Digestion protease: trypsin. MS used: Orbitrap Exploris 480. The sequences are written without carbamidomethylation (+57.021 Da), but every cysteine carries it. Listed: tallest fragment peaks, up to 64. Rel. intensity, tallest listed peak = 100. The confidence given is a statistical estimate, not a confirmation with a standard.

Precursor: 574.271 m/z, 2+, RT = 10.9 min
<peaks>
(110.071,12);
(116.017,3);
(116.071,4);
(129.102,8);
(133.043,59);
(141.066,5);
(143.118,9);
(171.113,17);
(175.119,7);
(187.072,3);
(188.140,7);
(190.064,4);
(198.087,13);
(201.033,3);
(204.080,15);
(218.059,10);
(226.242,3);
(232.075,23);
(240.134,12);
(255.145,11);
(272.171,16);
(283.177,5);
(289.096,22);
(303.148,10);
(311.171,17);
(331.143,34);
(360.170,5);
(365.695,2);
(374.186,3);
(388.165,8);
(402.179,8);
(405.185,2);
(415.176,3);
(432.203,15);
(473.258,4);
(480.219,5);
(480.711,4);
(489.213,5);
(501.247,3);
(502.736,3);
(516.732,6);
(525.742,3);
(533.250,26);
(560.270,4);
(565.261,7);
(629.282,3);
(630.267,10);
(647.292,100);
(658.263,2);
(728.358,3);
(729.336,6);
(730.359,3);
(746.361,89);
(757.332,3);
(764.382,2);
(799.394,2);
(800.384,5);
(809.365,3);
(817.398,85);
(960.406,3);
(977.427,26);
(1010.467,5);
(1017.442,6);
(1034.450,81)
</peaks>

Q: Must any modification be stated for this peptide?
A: Modifications to report: none.

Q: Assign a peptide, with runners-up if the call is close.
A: IGCAVNTCPR
Estimated probability: 0.99
Runners-up: none

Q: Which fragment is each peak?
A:
  175.119 y1
  272.171 y2
  432.203 y3
  533.250 y4
  647.292 y5
  746.361 y6
  817.398 y7
  977.427 y8
  489.213 y8^2
  1034.450 y9
  171.113 b2
  331.143 b3
  402.179 b4
  501.247 b5
  255.145 y2-NH3
  415.176 y3-NH3
  629.282 y5-H2O
  630.267 y5-NH3
  729.336 y6-NH3
  799.394 y7-H2O
  960.406 y8-NH3
  143.118 a2
  303.148 a3
  374.186 a4
  565.261 p-H2O^2
  190.064 int GC-CO
  204.080 int CA-CO
  218.059 int GC
  232.075 int CA
  289.096 int GCA
  388.165 int GCAV
  133.043 Imm-C(cam)